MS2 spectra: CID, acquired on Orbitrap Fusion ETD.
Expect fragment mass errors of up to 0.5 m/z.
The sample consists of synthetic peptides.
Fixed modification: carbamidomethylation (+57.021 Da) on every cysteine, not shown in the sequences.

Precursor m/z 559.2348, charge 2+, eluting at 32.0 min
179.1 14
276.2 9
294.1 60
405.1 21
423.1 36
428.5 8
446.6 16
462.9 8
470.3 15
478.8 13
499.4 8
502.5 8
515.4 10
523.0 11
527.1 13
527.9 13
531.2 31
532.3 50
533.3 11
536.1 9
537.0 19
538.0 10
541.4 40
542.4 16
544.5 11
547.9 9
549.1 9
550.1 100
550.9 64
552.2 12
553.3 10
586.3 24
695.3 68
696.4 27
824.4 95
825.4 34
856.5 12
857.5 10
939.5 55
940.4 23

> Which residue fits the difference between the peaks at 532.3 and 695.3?
Here the gap is 163.0, a match for tyrosine (Y) with its residue mass of 163.1.

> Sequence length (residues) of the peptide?
Length: 8 residues.

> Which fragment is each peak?
| m/z | ion |
|---|---|
| 179.1 | y1 +C |
| 294.1 | y2 +D |
| 423.1 | y3 +E |
| 586.3 | y4 +Y |
| 532.3 | b4 |
| 695.3 | b5 +Y |
| 824.4 | b6 +E |
| 939.5 | b7 +D |
| 470.3 | b7^2 |
| 405.1 | y3-18 |
| 276.2 | a2 or y2-18 |
| 550.1 | prec-18^2 |
| 533.3 | b4 M+1 |
| 696.4 | b5 M+1 |
| 825.4 | b6 M+1 |
| 940.4 | b7 M+1 |

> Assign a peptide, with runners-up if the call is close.
RFDLYEDC [confident]

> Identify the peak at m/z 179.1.
That peak, m/z 179.1, is y1: the last residue (C), charge 1+.

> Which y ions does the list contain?
y1, y2, y3 and y4.

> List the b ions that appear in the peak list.
b4, b5, b6 and b7.